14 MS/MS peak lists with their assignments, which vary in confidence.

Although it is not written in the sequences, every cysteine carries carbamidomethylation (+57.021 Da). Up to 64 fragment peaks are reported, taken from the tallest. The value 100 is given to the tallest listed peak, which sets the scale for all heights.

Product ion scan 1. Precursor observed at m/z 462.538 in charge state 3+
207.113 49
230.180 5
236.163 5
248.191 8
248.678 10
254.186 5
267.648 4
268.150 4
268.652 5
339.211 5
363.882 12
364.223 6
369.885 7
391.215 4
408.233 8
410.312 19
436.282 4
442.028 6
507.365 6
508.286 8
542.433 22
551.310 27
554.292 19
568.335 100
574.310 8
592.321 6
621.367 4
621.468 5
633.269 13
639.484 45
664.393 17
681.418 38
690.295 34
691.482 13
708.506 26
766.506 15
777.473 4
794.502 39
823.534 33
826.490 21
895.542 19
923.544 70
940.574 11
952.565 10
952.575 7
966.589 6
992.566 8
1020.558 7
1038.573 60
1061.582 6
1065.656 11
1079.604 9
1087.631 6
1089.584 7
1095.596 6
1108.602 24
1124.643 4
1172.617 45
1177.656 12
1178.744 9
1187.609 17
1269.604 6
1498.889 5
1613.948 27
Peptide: unassigned

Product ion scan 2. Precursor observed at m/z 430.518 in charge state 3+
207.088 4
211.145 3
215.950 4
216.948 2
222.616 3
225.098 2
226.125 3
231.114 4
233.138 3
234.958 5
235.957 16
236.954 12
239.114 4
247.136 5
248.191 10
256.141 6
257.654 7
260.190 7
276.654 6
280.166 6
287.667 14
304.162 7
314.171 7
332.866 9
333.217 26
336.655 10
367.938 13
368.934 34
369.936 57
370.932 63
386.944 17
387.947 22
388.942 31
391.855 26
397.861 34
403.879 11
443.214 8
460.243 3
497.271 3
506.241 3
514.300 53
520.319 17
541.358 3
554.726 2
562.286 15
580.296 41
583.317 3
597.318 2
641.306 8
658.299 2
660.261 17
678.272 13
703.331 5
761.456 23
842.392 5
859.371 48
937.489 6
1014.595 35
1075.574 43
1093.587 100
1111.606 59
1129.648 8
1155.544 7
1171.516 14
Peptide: none found

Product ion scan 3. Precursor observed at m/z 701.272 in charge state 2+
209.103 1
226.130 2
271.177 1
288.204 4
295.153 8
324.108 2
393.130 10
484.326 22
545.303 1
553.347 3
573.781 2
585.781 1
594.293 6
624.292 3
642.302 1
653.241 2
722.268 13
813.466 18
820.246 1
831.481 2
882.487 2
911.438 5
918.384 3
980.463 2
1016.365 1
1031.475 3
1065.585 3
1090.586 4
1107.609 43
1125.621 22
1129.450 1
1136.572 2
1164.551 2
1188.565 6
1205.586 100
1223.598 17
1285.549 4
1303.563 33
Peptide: unassigned

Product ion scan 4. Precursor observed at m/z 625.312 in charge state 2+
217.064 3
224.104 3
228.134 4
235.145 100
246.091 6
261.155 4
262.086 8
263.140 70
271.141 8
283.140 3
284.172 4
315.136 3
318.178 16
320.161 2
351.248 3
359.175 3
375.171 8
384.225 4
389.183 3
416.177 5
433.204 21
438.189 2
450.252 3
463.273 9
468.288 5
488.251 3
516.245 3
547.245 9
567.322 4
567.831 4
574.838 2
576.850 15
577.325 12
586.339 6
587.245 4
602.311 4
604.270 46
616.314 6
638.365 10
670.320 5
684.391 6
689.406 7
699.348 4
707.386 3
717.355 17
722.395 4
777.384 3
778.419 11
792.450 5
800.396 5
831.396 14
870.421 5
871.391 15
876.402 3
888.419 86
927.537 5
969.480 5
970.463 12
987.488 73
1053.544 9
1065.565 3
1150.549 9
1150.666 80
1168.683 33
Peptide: none found

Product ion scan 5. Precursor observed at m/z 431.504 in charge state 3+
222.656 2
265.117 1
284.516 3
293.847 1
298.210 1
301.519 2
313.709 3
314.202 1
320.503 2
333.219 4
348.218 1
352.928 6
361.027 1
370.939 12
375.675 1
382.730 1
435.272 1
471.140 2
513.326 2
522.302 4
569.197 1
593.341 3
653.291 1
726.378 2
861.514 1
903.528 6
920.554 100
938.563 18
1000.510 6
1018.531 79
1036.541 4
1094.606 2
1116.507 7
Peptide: no confident match

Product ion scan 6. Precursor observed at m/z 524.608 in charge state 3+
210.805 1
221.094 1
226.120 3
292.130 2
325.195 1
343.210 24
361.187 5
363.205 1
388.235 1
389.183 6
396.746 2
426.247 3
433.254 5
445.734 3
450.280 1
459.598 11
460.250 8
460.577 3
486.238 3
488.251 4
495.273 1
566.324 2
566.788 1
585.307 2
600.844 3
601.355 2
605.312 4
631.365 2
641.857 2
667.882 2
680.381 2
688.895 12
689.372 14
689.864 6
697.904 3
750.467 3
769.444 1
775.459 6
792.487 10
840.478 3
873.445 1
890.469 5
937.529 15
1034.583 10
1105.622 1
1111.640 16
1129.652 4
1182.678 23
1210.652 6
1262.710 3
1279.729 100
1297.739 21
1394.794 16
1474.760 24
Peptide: unidentified

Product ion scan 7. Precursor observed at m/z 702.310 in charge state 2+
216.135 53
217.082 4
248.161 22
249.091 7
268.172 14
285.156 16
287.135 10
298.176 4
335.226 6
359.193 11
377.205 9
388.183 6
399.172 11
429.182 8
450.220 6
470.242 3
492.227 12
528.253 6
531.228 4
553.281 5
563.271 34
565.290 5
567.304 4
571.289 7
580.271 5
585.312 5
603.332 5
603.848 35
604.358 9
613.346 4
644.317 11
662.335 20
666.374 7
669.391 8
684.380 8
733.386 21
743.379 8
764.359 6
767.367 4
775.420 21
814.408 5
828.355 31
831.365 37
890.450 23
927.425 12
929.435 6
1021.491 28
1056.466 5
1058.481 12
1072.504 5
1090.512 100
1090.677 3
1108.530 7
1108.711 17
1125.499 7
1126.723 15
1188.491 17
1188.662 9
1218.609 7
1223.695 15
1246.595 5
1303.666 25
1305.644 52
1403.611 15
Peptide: unidentified

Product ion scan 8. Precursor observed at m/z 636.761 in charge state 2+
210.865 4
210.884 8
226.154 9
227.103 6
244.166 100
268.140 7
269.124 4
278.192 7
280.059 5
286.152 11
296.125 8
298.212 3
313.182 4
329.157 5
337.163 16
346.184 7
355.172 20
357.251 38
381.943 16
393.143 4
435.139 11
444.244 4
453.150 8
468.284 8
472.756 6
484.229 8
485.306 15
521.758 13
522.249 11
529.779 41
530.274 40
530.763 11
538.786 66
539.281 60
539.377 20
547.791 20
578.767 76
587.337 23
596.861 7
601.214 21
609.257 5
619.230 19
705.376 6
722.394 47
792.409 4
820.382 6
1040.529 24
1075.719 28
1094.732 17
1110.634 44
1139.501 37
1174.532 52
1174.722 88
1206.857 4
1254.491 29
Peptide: unassigned

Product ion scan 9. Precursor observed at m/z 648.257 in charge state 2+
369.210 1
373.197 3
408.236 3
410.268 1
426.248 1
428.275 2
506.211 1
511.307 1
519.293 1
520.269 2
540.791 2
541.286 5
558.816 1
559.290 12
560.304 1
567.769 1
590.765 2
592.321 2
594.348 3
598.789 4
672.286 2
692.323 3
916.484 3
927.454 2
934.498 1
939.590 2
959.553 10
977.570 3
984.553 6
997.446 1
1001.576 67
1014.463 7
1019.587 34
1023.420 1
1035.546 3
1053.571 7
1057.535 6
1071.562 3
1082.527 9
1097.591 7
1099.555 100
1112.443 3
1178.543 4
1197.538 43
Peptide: no peptide assigned

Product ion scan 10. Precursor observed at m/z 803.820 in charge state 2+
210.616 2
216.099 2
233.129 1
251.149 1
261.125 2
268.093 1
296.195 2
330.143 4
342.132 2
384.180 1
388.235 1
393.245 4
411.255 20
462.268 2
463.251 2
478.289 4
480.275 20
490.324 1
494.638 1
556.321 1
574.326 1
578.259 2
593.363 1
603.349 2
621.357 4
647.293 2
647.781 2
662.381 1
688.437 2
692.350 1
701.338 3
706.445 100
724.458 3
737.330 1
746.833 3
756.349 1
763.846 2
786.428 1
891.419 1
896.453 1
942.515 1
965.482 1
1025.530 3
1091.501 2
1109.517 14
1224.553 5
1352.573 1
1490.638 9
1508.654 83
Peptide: unknown

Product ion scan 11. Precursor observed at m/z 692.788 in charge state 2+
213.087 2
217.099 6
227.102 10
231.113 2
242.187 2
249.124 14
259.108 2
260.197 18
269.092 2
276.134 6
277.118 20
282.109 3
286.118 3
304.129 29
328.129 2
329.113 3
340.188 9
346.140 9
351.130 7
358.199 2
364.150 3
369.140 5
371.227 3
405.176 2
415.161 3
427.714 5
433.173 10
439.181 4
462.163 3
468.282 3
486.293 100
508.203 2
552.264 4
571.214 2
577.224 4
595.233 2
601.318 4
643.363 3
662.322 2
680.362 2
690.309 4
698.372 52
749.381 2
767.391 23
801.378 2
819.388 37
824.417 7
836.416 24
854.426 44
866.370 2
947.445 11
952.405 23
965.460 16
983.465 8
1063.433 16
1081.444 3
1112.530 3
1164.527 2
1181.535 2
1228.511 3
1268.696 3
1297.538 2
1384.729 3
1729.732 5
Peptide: unknown

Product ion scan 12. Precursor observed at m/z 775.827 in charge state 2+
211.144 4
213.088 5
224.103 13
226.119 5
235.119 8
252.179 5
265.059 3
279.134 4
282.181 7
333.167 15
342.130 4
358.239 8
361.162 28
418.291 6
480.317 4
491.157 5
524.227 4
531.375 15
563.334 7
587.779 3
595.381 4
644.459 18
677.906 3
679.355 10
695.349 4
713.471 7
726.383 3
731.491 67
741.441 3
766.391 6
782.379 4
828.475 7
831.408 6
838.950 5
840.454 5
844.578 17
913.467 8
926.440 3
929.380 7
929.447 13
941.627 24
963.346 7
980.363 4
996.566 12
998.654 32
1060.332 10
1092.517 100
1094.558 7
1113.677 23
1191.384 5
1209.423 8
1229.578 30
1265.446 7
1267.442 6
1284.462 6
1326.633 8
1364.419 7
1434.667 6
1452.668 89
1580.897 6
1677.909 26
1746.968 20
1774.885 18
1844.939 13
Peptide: no confident match

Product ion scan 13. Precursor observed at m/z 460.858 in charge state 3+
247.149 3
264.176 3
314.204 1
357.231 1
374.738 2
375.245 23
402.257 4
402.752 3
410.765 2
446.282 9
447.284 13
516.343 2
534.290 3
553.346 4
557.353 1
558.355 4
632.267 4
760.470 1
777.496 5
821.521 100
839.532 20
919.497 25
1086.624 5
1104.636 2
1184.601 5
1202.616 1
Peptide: unidentified

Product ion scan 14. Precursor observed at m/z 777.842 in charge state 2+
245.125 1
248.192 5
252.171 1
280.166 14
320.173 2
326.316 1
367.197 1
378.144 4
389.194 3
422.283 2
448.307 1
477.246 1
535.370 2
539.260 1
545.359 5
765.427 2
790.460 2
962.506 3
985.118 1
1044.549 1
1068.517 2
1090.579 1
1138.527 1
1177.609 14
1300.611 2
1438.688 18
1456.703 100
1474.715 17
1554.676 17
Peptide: unassigned

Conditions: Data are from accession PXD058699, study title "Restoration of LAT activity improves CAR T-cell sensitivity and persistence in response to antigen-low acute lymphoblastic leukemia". The sample analysed here came from Homo sapiens. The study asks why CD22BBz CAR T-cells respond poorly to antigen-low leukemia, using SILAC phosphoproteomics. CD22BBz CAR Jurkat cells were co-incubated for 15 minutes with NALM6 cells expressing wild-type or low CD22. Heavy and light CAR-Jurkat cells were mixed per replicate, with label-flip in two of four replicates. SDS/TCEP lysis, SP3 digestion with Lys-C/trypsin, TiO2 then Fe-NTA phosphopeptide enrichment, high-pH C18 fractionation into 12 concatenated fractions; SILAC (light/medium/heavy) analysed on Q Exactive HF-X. Digestion of the proteins employed trypsin. Spectrometer: Q Exactive HF-X. Charge deconvolution was applied to those fragments whose charge was readable.